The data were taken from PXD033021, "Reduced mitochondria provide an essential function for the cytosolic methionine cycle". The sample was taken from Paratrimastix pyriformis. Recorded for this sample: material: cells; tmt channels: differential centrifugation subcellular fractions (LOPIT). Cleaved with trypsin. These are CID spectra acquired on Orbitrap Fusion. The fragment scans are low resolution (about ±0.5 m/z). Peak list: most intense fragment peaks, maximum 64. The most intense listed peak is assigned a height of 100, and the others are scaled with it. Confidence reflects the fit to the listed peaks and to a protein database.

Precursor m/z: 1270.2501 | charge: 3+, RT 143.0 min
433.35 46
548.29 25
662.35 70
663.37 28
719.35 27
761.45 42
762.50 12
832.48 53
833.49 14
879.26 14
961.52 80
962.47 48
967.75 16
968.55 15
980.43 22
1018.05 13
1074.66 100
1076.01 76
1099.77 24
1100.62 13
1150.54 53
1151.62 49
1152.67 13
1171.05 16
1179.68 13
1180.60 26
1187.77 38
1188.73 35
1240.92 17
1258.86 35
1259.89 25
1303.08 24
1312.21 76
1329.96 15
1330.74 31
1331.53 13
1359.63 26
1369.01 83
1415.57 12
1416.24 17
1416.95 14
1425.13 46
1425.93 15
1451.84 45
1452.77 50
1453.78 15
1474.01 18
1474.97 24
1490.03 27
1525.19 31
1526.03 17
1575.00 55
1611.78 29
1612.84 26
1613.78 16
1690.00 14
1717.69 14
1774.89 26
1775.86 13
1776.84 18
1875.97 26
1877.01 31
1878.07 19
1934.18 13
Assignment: [TMT6plex]-ETMQC[Carbamidomethyl]TGLDWC[Carbamidomethyl]YTGGDC[Carbamidomethyl]AGSAAIIEAVNDGK[TMT6plex]
Confidence in the match: high, 99%
Modifications: a TMT 6/10/11-plex tag on the N-terminus, carbamidomethylation on C5, carbamidomethylation on C11, carbamidomethylation on C17 and a TMT 6/10/11-plex tag on K31
Elemental formula: C153[13C]8H252N40[15N]2O56S4
Matched intensity: 55%
From protein: dihydropyrimidine dehydrogenase (NADP(+)) (PAPYR_2780, A0ABQ8UP25)
Taxon: Paratrimastix pyriformis
Peak labels: 433.35 is y2; 548.29 is y3; 662.35 is y4; 761.45 is y5; 832.48 is y6; 961.52 is y7; 1074.66 is y8; 1187.77 is y9; 1258.86 is y10; 1416.95 is y12; 967.75 is y18++; 1018.05 is y19++; 1099.77 is y20++; 1179.68 is y21++; 719.35 is b4; 980.43 is b6; 1150.54 is b8; 1451.84 is b10; 1611.78 is b11; 1774.89 is b12; 1875.97 is b13; 1329.96 is y23++ or y11; 1415.57 is y25++ or b24-H2O++; 663.37 is y4 isotope; 762.50 is y5 isotope; 833.49 is y6 isotope; 962.47 is y7 isotope; 1188.73 is y9 isotope; 1259.89 is y10 isotope; 1452.77 is b10 isotope; 1612.84 is b11 isotope; 1775.86 is b12 isotope